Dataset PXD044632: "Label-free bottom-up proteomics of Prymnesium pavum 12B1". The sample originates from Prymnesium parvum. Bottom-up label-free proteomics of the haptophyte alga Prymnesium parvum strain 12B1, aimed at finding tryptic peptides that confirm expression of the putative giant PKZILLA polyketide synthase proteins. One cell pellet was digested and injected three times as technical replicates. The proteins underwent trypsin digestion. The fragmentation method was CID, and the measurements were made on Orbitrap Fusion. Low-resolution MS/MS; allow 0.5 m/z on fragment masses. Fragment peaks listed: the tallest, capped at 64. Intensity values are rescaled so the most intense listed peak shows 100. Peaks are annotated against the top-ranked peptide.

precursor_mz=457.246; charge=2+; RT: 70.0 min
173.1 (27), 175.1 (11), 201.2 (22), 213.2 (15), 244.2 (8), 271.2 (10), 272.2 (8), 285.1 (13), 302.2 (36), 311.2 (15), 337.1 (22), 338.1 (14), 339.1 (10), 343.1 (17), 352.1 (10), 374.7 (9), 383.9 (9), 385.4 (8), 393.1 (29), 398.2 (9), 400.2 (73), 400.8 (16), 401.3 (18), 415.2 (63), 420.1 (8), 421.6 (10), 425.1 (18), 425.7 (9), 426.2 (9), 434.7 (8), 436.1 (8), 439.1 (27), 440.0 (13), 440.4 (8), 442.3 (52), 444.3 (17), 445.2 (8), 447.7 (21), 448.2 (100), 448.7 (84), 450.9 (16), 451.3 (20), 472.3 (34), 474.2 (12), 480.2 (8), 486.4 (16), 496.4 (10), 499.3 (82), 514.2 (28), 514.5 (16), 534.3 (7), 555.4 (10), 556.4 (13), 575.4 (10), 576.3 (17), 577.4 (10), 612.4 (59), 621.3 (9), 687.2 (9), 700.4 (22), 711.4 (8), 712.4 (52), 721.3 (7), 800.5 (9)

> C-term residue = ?
Arginine, written R.

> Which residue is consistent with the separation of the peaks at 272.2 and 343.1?
Spacing 70.9 -> alanine (A), residue mass 71.0.

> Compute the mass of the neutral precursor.
Using (m/z − 1.00728) × 2, the mass is 912.477 Da.

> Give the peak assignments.
448.2: parent-H2O^2; 499.3: y5; 400.2: y4; 415.2: b3; 612.4: y6; 302.2: b2; 514.2: b4; 343.1: y3; 175.1: y1; 272.2: y2; 721.3: b7-H2O

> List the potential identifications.
  WDIVGAPR, probability 99%

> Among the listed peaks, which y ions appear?
y1, y2, y3, y4, y5 and y6.

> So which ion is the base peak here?
m/z 448.2 is assigned as parent-H2O^2, that is, the whole peptide after loss of water.

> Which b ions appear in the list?
b2, b3 and b4.

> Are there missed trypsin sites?
No missed cleavages.